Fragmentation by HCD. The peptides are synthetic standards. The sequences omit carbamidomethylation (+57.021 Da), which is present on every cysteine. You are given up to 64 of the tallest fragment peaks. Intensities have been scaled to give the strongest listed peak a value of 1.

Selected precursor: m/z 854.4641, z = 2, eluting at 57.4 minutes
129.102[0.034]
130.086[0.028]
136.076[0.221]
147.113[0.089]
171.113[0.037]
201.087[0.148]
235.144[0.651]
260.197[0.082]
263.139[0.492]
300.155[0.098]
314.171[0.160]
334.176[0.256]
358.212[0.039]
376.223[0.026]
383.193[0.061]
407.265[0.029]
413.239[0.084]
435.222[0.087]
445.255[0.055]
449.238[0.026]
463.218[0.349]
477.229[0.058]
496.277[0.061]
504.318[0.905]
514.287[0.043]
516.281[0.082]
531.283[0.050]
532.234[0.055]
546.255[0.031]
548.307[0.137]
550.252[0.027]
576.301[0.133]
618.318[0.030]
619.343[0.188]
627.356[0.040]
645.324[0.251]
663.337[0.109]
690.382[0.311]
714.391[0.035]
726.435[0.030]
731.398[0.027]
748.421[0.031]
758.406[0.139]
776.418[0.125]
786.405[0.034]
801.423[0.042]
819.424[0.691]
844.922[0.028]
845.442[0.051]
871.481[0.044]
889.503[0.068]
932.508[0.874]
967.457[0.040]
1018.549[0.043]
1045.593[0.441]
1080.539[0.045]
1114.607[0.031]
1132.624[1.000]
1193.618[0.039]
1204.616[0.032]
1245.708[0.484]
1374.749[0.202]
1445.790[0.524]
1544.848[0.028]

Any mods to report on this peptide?
No, there is none to report.

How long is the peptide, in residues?
15 amino acid residues.

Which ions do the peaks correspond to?
ion	m/z
y1-H2O	129.102
y1-NH3	130.086
Y immonium	136.076
y1	147.113
internal VA	171.113
internal AE	201.087
a2	235.144
y2	260.197
b2	263.139
internal VAE	300.155
internal AEL	314.171
b3	334.176
internal PFL	358.212
y3	407.265
internal VAEL	413.239
a4	435.222
b4	463.218
y4	504.318
a5	548.307
b5	576.301
y5	619.343
b6-H2O	645.324
b6	663.337
y6	690.382
y13-H2O 2+	714.391
a7	748.421
b7-H2O	758.406
b7	776.418
y7	819.424
b8	889.503
y8	932.508
b9	1018.549
y9	1045.593
y10-H2O	1114.607
y10	1132.624
b11	1204.616
y11	1245.708
y12	1374.749
y13	1445.790
y14	1544.848

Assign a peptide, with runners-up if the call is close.
YVAELSLLEADPFLK
Conf.: 99%

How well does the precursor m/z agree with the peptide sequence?
m/z (calc) = 854.4638; error = +0.3 ppm.

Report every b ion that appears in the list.
b2, b3, b4, b5, b6, b7, b8, b9 and b11.

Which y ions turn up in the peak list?
y1, y2, y3, y4, y5, y6, y7, y8, y9, y10, y11, y12, y13 and y14.